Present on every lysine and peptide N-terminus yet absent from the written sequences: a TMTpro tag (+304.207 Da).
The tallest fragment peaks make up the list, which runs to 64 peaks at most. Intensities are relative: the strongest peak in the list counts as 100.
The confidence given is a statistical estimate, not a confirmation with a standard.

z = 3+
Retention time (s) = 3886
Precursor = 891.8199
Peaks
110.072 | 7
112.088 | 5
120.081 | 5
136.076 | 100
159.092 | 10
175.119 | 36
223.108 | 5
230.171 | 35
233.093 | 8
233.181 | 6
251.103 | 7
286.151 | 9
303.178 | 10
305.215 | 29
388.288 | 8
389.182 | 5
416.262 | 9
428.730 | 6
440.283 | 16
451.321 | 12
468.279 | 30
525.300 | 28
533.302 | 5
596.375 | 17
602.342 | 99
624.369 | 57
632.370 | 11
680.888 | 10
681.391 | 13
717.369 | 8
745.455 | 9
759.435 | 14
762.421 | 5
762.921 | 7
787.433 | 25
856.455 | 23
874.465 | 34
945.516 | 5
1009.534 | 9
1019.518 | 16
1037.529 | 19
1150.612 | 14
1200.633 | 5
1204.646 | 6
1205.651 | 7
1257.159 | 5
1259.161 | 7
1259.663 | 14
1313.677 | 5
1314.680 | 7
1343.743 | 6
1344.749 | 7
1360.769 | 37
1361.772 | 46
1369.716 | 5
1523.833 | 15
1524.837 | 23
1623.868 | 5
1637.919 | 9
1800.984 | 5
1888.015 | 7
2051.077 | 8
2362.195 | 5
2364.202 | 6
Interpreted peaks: 175.12 y1 +R | 303.18 y2 +Q | 416.26 y3 +I | 602.34 y4 +W | 717.37 y5 +D | 1360.77 y8 +PNK | 680.89 y8++ | 1523.83 y9 +Y | 762.42 y9++ | 468.28 b1 +Y | 525.30 b2 +G | 624.37 b3 +V | 787.43 b4 +Y | 874.47 b5 +S | 1037.53 b6 +Y | 1150.61 b7 +I | 1313.68 b8 +Y | 286.15 y2-NH3 | 1343.74 y8-NH3 | 856.46 b5-H2O | 1019.52 b6-H2O | 440.28 a1 | 596.38 a3 | 759.44 a4 | 1009.53 a6 | 223.11 YS-CO internal | 233.09 YS-H2O internal | 251.10 YS internal | 945.52 PNKDW internal | 112.09 imm. R-NH3 | 136.08 imm. Y | 159.09 imm. W | 305.22 cleaved tag | 681.39 y8++ iso1 | 762.92 y9++ iso1 | 1314.68 b8 iso1 | 1344.75 y8-NH3 iso1 | 1361.77 y8 iso1 | 1524.84 y9 iso1
Possible peptides:
- YGVYSYIYPNKDWIQR, probability 0.99
Elemental formula: C115[13C]14H187N25[15N]4O32 | Cleavages seen: 13 of 15 | Organism: Mus musculus | Residues the ladder does not order: P9-K11

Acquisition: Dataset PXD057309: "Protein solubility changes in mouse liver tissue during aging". The specimen is from Mus musculus. Recorded for this sample: run type: fraction series; material: liver; fraction: 15. The digest was prepared with trypsin. Instrument = Orbitrap Exploris 480; fragmentation = HCD.